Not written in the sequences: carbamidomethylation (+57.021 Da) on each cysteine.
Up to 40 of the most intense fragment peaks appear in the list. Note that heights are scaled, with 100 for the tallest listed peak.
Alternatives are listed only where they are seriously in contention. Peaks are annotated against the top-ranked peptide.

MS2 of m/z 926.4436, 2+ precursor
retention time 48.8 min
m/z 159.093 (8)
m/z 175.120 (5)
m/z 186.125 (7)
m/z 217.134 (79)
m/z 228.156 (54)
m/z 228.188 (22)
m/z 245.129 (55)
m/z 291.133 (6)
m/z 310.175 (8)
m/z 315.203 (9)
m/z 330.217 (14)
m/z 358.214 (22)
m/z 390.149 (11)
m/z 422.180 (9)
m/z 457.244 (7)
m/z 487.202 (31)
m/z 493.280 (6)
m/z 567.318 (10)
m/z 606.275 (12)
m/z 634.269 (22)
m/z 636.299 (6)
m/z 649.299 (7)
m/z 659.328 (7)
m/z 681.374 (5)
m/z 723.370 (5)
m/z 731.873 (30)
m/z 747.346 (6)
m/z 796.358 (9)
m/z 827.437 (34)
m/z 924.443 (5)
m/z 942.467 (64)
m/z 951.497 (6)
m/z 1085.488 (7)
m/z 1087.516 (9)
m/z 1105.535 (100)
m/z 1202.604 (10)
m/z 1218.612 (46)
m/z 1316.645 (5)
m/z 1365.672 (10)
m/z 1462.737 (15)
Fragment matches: none made
Best candidate: no confident match

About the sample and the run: The sample under study is from Equus caballus. Recorded for this sample: material: seminal plasma. Proteins were subjected to digestion with trypsin. The mass spectrometer used was Q Exactive HF, with HCD as the fragmentation method.